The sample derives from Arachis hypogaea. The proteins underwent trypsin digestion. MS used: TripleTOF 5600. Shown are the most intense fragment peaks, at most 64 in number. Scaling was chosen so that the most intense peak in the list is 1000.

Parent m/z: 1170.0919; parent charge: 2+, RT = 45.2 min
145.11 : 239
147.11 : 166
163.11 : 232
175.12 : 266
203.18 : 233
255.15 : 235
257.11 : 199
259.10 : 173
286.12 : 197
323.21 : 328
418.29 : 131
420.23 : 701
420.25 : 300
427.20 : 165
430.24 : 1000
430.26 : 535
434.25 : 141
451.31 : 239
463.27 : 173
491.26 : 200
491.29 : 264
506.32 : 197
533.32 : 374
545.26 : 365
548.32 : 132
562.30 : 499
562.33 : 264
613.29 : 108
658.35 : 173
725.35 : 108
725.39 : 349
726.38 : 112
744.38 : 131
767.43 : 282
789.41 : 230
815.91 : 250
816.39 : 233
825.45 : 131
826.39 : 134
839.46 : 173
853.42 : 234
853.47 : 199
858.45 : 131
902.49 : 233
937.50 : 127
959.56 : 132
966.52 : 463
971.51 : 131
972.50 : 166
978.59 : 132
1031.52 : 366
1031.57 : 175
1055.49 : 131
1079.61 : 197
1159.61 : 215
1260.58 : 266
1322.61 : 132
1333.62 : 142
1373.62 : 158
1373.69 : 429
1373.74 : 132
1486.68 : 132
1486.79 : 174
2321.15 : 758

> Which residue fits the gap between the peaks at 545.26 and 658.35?
Measured gap 113.09 versus residue mass 113.08: a match to leucine or isoleucine (L/I).

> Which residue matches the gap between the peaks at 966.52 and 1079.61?
The residue matching the gap of 113.09 is leucine or isoleucine (L/I), residue mass 113.08.

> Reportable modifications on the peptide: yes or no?
Yes. Mods: an iTRAQ 8-plex tag on the N-terminus.

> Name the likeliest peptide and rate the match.
(+304.21)-DAAYQIINDELMLDGTPR
Chance of being right: 99%

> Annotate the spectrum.
175.12 -> y1, 255.15 -> y2-17, 420.23 -> b1, 430.24 -> y4, 463.27 -> a2, 491.29 -> b2, 545.26 -> y5, 562.33 -> b3, 658.35 -> y6, 725.39 -> b4, 789.41 -> y7, 825.45 -> a5, 853.42 -> b5, 902.49 -> y8, 966.52 -> b6, 1031.52 -> y9, 1079.61 -> b7, 1260.58 -> y11, 1373.69 -> y12, 1486.79 -> y13

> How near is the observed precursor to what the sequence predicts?
Referenced to the computed m/z of 1170.0964, the error is -3.8 ppm.